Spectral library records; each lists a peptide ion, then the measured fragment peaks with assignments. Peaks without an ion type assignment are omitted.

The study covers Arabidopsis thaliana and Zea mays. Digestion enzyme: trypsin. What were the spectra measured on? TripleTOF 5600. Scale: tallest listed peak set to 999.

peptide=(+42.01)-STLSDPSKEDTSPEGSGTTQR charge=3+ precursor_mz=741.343
213.094 339 b2-H2O
231.091 222 b2
313.191 111 internal PSK
344.184 339 b3
404.221 167 y3
457.714 111 y9-H2O²⁺
510.253 289 y10²⁺
562.294 339 y5
649.317 401 y6
706.341 999 y7
835.388 451 y8
932.439 805 y9
1102.482 111 b10
1120.534 167 y11
1272.559 167 b12-H2O
1290.584 223 b12
Posterior probability: 0.99